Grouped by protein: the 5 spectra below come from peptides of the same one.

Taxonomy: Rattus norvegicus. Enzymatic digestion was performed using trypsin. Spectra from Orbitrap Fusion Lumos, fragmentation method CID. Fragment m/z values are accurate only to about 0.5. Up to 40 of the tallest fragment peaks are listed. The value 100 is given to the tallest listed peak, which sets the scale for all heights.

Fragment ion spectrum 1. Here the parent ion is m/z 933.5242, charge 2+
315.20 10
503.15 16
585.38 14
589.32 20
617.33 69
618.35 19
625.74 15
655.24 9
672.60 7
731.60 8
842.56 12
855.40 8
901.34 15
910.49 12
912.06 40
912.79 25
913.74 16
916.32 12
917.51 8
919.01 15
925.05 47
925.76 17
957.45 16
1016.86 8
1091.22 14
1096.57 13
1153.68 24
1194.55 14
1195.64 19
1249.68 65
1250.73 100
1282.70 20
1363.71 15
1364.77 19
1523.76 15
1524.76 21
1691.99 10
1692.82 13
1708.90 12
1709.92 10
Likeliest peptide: [TMT6plex]-LC[Carbamidomethyl]NPPVNAVSPTVIR
P(correct): 99%
Other candidates: -
Ion assignments:
b3+	617.33
y12+	1249.68
a3+	589.32
b3+ isotope	618.35
b2+	503.15
y14+	1523.76
y13+	1363.71
b9+	1194.55
y5+	585.38
b14+ isotope	1692.82
y8+	842.56
b6+	910.49
b14+	1691.99
a1+	315.20
y6-NH3+	655.24
y6+	672.60

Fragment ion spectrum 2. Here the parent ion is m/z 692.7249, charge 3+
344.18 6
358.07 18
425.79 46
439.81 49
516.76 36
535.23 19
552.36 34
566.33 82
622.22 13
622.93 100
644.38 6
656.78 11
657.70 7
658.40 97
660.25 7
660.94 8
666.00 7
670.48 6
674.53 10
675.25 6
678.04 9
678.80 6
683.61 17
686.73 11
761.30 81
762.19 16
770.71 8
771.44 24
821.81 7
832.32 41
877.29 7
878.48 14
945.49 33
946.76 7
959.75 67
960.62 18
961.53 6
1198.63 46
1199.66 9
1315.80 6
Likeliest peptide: [TMT6plex]-K[TMT6plex]QYPGVLAPETC[Carbamidomethyl]VR
P(correct): 99%
Other candidates: -
Ion assignments:
b7++	622.93
b8++	658.40
b6++	566.33
y6+	761.30
b3++	439.81
y11+	1198.63
y7+	832.32
b5++	516.76
y8+	945.49
b10++	771.44
y4+	535.23
b2++	358.07
y6+ isotope	762.19
b3+	878.48
parent-H2O+++	686.73
y11+ isotope	1199.66
b11++	821.81
b8+	1315.80

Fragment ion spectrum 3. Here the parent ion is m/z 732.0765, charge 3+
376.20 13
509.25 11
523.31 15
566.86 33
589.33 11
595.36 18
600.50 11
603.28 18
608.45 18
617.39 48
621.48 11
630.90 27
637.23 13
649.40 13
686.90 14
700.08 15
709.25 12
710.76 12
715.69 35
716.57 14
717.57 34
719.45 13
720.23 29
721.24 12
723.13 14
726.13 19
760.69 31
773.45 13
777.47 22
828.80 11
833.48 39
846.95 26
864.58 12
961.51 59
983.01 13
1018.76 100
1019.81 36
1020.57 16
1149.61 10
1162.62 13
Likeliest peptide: [TMT6plex]-SANK[TMT6plex]WSTPSGASWK[TMT6plex]
P(correct): 99%
Other candidates: -
Ion assignments:
y7+	961.51
b7++	617.39
b6++	566.86
y4+	720.23
y11++	846.95
y5+	777.47
parent-H2O+++	726.13
y12+++	603.28
b7-H2O++	608.45
b11++	773.45
y1+	376.20
y3+	649.40
y4+ isotope	721.24
y6+	864.58
b9++	709.25
y9+	1149.61

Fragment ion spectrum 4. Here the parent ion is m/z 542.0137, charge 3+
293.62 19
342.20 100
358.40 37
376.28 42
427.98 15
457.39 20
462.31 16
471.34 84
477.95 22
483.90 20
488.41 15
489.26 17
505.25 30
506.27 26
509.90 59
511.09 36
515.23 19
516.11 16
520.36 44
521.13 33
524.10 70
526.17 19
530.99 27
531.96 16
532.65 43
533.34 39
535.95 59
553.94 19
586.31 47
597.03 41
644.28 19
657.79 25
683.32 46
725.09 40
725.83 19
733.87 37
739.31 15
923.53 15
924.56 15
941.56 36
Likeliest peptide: [TMT6plex]-RLVAQGSPPLK[TMT6plex]
P(correct): 99%
Other candidates: -
Ion assignments:
y4++	342.20
parent-H2O+++	535.95
y3+	586.31
y4+	683.32
y1+	376.28
a1+ or y1-H2O+	358.40
b7+	941.56
y3++	293.62
y2+	489.26
b7-H2O++	462.31
b7-H2O+	923.53
b6++	427.98

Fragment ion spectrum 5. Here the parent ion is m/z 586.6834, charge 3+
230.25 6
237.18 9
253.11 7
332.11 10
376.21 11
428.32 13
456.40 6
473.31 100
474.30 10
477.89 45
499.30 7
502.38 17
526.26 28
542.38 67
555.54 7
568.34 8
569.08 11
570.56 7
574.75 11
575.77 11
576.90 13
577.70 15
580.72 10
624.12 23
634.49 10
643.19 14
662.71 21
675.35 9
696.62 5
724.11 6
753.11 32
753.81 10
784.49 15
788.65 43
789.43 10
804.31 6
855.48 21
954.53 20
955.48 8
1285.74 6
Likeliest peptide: [TMT6plex]-VGISVVAVESDPK[TMT6plex]
P(correct): 99%
Other candidates: -
Ion assignments:
y2+	473.31
b9++	542.38
b8++	477.89
b7+	855.48
b8+	954.53
b6+	784.49
b11++	643.19
b10-H2O++	576.90
b7++	428.32
y1+	376.21
y2+ isotope	474.30
parent-H2O+++	580.72
b11-H2O++	634.49
y2++	237.18
y4+	675.35
b4-H2O+	568.34
b8+ isotope	955.48
b3+	499.30
y5+	804.31
y2-NH3+	456.40
b11+	1285.74

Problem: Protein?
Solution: Peroxisomal bifunctional enzyme (Ehhadh, P07896).

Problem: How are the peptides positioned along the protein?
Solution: LCNPPVNAVSPTVIR (16-30), KQYPGVLAPETCVR (221-234), SANKWSTPSGASWK (276-289), VGISVVAVESDPK (318-330), RLVAQGSPPLK (699-709).

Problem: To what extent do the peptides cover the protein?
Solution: Of 722 residues, they cover 67 (9%).